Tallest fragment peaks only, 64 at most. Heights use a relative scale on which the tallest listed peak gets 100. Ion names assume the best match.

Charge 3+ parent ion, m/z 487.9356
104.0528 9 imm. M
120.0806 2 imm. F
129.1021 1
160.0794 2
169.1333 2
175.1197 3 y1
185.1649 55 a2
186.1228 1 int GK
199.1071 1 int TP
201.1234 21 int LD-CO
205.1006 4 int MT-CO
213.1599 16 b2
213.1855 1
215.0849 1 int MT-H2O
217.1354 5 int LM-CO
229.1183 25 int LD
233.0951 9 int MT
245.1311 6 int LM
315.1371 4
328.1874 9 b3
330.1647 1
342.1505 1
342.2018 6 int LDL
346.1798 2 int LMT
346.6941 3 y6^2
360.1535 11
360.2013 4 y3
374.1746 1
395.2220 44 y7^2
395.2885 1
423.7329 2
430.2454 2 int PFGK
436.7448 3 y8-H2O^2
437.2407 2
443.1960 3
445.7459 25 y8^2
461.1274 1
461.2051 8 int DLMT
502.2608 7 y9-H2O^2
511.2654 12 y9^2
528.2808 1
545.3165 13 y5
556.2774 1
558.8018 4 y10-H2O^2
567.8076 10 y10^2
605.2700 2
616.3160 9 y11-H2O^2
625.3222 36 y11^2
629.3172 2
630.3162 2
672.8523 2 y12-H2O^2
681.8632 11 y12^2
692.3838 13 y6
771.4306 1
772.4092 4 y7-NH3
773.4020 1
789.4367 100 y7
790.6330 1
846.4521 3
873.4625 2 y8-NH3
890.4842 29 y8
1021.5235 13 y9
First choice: VLDLMTPFGKGQR (confidence 0.99)
PTMs: none; Share of listed intensity explained: 92%; Bond coverage: 10 of 12; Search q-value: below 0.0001

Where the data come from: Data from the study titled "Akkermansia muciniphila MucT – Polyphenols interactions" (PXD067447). The sample was sourced from Akkermansia muciniphila ATCC BAA-835. Sample details: strain: MucT (ATCC BAA-835); material: cells; medium: basal medium; treatment: vehicle control; time: 21 h. Proteolysis was carried out with trypsin. The instrument in this experiment was Orbitrap Exploris 480; ions were fragmented by HCD.